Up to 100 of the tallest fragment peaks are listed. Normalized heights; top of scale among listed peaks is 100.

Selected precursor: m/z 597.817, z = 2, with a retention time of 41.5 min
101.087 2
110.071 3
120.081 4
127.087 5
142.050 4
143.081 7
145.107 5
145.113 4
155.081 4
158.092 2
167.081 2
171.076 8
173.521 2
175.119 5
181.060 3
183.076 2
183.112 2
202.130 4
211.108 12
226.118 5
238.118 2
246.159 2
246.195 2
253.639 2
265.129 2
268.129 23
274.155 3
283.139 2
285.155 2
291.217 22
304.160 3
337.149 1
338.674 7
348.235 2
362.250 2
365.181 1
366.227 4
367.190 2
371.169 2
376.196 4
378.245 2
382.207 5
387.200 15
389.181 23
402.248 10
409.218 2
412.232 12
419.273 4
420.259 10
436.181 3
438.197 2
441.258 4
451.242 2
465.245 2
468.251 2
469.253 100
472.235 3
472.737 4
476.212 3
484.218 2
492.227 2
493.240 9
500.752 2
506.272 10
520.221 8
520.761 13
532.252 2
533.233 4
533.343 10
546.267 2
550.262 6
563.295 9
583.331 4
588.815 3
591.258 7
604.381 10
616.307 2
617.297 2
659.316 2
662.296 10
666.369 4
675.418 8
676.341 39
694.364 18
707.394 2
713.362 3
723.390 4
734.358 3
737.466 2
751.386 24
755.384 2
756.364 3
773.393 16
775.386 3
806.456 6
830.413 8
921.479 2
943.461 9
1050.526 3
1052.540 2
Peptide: (itraq4)-EDMAALEK(itraq4)
Estimated confidence: confident
Chemical formula: C45[13C]6H87N11[15N]2O17S
Explained intensity: 21%
Fragment assignments:
389.181: b2
291.217: y1
420.259: y2
662.296: b5
533.343: y3
604.381: y4
402.248: y2-H2O
520.221: b3
675.418: y5
591.258: b4
806.456: y6
588.815: p-H2O^2+
775.386: b6
274.155: b1
921.479: y7
492.227: a3
371.169: b2-H2O
246.159: a1

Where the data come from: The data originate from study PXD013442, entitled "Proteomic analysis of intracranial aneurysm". Biological source: Homo sapiens. Recorded for this sample: material: brain vessel tissue; groups in itraq mix: control and three intracranial aneurysm subgroups (pooled). Digestion was done with trypsin. Which instrument and fragmentation? LTQ Orbitrap and HCD.